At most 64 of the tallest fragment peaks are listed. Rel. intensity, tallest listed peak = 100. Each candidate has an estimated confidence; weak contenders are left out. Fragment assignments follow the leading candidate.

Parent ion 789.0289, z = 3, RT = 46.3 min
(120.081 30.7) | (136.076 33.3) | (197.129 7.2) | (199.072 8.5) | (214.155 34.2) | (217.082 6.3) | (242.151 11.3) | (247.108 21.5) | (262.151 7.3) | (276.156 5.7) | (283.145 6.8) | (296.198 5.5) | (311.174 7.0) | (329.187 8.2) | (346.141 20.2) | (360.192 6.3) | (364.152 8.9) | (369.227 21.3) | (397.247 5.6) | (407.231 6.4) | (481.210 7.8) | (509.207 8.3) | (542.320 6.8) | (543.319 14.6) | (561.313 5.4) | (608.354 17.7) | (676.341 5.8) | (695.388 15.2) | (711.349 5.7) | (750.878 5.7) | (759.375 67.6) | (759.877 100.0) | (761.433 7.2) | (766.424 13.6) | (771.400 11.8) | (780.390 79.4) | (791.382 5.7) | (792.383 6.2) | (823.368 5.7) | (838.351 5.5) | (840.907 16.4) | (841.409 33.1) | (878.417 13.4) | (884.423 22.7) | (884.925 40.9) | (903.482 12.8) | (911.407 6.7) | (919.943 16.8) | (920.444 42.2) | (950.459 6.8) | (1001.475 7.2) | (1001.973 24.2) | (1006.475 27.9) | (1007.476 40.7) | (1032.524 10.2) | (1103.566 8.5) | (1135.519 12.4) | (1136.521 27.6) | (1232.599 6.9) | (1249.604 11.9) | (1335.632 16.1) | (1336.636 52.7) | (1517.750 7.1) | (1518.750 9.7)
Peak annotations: {"369.227": "y3 +PPR", "608.354": "y6 +PAA", "695.388": "y7 +S", "766.424": "y8 +A", "903.482": "y9 +H", "1032.524": "y10 +E", "1103.566": "y11 +A", "1232.599": "y12 +E", "1517.750": "y15 +PST", "759.375": "y15^2", "840.907": "y16^2 +Y", "884.423": "y17^2 +S", "919.943": "y18^2 +A", "1001.475": "y19^2 +Y", "217.082": "b2 +ES", "364.152": "b3 +F", "199.072": "b2-H2O", "346.141": "b3-H2O", "509.207": "b4-H2O", "120.081": "immonium F", "136.076": "immonium Y", "759.877": "y15^2+i", "884.925": "y17^2+i", "1518.750": "y15+i"}
Proposed sequence: ESFYASYPSTEAEHASPAAPPR
Posterior probability: 0.99
Elemental formula: C105H149N27O36
Explained intensity: 45%
Backbone bonds with an ion: 14 of 21
Precursor neutral mass: 2364.065 Da
Residues the ladder does not order: E1-S2, P8-T10, P17-A19, P20-R22
Probably mixed in: QISLEGASSAEEVEK, charge 2, m/z 788.89; its peaks: b2 242.151, y2 276.156, b3 329.187, y7 791.382, y8 878.417, y10 1006.475, y11 1135.519, y13 1335.632

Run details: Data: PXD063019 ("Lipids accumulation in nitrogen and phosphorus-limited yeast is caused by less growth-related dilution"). The study's record names Yarrowia lipolytica and Rhodotorula toruloides. The sample: strain: IFO0880; material: cells; method: label-free data-dependent acquisition, Orbitrap Fusion Lumos. Digested with trypsin. The data were collected using HCD fragmentation.